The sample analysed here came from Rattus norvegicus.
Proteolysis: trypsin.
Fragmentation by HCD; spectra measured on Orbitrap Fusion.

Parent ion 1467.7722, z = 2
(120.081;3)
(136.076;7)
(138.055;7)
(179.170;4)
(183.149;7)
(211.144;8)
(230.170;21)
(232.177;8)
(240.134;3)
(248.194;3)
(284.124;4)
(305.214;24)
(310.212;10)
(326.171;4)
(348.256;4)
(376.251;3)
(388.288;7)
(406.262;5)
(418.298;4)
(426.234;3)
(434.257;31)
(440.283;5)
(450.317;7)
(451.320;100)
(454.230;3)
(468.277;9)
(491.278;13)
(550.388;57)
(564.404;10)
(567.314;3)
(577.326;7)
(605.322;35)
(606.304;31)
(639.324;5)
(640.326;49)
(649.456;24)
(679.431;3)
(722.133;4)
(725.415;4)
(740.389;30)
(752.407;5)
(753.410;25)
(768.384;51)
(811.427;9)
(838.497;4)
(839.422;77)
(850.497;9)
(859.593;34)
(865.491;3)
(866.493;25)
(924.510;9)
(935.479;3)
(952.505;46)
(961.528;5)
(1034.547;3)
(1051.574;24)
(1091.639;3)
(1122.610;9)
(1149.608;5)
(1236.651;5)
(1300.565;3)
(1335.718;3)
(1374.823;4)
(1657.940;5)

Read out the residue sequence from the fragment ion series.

Precursor record: m/z 1467.7722 | charge 2+ | neutral mass 2933.530 Da.

Series: y; read from: C-terminus; start: water plus a proton (19.018):
y1 451.320: +432.302 = K(+304.21)
y2 550.388: +99.068 = V
y3 649.456: +99.068 = V
y5 859.593: +210.137 = a gap (could be L/I + P, in either order)
End of the y ladder to MH+: 2074.94 = a gap, not read here

With a proton (1.007) as the starting point, the b ladder from the N-terminus reads:
b1 434.257: +433.250 = E with the terminal +304.21
b2 491.278: +57.021 = G
b3 605.322: +114.044 = N
b4 768.384: +163.062 = Y
b5 839.422: +71.038 = A
b6 952.505: +113.083 = L/I
b7 1051.574: +99.069 = V
b8 1122.610: +71.036 = A
b9 1236.651: +114.041 = N
b10 1335.718: +99.067 = V

Joining the ladders at b 1335.718 and y 859.593: 740.23 = a gap, not read here

That gives [TMTpro]-EGNYALVANV(740.23 Da)(210.137 Da)VVK[TMTpro]; these steps do not settle the rest. L stands for leucine or isoleucine, which have the same mass.

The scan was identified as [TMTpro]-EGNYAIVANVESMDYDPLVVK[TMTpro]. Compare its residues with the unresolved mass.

740.23 = ESMDYD (calculated 740.232)
210.137 = PL (calculated 210.137)
Peptide mass: 2933.534 Da (calculated).

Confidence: 99%
Fragment ions: Y immonium at 136.076, internal PL-CO at 183.149, internal PL at 211.144, whole tag at 305.214, internal PLV at 310.212, internal DPL at 326.171, a1 at 406.262, b1 at 434.257, y1 at 451.320, b2 at 491.278, y2 at 550.388, a3 at 577.326, b3 at 605.322, y3 at 649.456, a4 at 740.389, b4 at 768.384, a5 at 811.427, b5 at 839.422, y5 at 859.593, a6 at 924.510, b6-NH3 at 935.479, b6 at 952.505, b7-NH3 at 1034.547, b7 at 1051.574, b8 at 1122.610, b9 at 1236.651, b10 at 1335.718